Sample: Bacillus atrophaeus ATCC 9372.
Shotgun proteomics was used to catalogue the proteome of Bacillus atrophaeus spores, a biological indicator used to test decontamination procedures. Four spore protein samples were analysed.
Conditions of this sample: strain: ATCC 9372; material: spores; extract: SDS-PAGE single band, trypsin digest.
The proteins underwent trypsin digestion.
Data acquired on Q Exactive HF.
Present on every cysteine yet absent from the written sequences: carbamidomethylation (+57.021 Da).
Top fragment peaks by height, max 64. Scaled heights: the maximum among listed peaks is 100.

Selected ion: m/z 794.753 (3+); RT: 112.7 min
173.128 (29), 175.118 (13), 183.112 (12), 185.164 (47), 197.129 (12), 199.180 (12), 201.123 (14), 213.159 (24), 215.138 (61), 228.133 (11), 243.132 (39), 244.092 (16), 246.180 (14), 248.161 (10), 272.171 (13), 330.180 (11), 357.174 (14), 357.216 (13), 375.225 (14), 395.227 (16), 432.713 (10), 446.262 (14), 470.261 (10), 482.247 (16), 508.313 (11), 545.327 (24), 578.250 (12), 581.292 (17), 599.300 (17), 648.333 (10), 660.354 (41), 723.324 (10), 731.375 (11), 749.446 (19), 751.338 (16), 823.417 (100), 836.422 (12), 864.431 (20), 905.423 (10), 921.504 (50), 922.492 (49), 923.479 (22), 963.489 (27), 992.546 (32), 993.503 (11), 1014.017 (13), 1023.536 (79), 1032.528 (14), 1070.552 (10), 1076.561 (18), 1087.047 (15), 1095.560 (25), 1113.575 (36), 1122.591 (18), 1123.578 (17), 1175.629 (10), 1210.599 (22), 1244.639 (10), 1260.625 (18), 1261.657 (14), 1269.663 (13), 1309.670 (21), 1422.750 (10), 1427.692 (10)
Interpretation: EIINEIDKSAFVTVYDVAEVK - very high, 99%
Modified residues: none
Monoisotopic mass: 2381.2366 Da
Backbone bonds with an ion: 14 of 20
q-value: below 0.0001
Protein match: YdeO (BATR1942_00235, A0ABN3Z8S4)
Taxon: Bacillus atrophaeus
Precursor neutral mass: 2381.237 Da
Stretches of unproven order: E1-I2, I6-A10, V20-K21
Explained peaks: 246.18 y2 | 375.23 y3 | 446.26 y4 | 545.33 y5 | 660.35 y6 | 823.42 y7 | 922.49 y8 | 1023.54 y9 | 1122.59 y10 | 1269.66 y11 | 1014.02 y18^2 | 1070.55 y19^2 | 243.13 b2 | 470.26 b4 | 599.30 b5 | 1113.58 b10 | 1260.63 b11 | 357.22 y3-H2O | 581.29 b5-H2O | 1095.56 b10-H2O | 215.14 a2 | 173.13 int(VT-CO) | 183.11 int(VT-H2O) | 201.12 int(VT) | 228.13 int(IN) | 244.09 int(NE) | 357.17 int(INE)